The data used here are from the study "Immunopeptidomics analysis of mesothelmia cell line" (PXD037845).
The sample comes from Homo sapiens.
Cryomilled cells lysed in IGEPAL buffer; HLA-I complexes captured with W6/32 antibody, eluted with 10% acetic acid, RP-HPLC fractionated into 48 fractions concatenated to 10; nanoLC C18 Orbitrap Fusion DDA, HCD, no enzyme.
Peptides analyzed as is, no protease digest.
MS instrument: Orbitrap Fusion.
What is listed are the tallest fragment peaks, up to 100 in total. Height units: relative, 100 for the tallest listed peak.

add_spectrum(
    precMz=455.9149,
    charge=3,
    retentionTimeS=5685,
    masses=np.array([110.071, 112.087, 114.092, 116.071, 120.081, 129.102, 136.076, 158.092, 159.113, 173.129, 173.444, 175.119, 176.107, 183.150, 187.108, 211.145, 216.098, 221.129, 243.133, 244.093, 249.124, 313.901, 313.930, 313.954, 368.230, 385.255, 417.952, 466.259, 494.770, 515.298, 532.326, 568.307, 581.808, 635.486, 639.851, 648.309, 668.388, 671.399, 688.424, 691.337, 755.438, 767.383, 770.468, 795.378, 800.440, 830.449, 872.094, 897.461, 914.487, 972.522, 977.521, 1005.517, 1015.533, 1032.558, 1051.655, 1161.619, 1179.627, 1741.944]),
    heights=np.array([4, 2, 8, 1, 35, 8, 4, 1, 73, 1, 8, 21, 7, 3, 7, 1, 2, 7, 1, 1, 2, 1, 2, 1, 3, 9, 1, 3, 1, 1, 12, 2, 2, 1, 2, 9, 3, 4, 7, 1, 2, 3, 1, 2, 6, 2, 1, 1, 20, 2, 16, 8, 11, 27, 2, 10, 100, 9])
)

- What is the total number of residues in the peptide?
  Its length is 11 residues.

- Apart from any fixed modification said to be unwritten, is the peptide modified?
  No.

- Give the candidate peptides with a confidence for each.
  #1 SVFTNERFPLR - 99%

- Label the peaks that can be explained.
  112.087 immonium R-17; 120.081 immonium F; 158.092 y1-17; 159.113 a2; 175.119 y1; 183.150 int. PL-28; 187.108 b2; 211.145 int. PL; 216.098 int. TN; 221.129 int. FT-28; 244.093 int. NE; 249.124 int. FT; 368.230 y3-17; 385.255 y3; 466.259 y7(2+); 515.298 y4-17; 532.326 y4; 581.808 y9-17(2+); 639.851 y10(2+); 671.399 y5-17; 688.424 y5; 800.440 y6-17; 914.487 y7-17; 1015.533 y8-17; 1032.558 y8; 1161.619 y9-18; 1179.627 y9

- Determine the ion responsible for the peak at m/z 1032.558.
  m/z 1032.558: y8, the last 8 residues (TNERFPLR), charge 1+.